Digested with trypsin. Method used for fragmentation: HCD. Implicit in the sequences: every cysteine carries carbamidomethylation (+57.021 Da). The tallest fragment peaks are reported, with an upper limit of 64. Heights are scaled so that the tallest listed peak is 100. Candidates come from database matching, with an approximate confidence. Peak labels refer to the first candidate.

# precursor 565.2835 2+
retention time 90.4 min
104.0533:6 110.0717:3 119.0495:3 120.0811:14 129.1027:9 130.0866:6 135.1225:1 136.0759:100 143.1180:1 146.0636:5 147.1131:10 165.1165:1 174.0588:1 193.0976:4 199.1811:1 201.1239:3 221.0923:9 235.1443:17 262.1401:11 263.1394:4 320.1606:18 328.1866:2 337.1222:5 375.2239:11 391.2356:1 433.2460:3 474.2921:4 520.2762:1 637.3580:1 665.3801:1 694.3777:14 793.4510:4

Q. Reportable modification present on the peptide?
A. Yes. The peptide carries the following: acetylation on the N-terminus.

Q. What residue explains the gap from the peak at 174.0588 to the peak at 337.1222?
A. The peaks are 163.0634 apart, matching tyrosine (Y) with residue mass 163.0633.

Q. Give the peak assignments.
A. 104.05 = Imm-M, 129.10 = y1-H2O, 130.09 = y1-NH3, 136.08 = Imm-Y, 146.06 = a1, 147.11 = y1, 174.06 = b1, 193.10 = GY-CO internal, 221.09 = GY internal, 235.14 = YV-CO internal, 262.14 = y2, 263.14 = YV internal, 320.16 = YVG internal, 328.19 = VLD internal, 337.12 = b2, 375.22 = y3, 433.25 = GYVL internal, 474.29 = y4, 637.36 = y5, 694.38 = y6, 793.45 = y7

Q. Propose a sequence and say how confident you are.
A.
1. (+42.01)-MYVGYVLDK: secure, 99%

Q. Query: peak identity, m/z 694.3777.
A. Peak at m/z 694.3777, assigned y6: the last 6 residues (GYVLDK), charge 1+.

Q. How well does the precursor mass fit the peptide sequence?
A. The computed m/z is 565.2835; the error is therefore -0.1 ppm.

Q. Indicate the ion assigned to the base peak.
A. The peak at m/z 136.0759 comes from Imm-Y, that is, the immonium ion of tyrosine.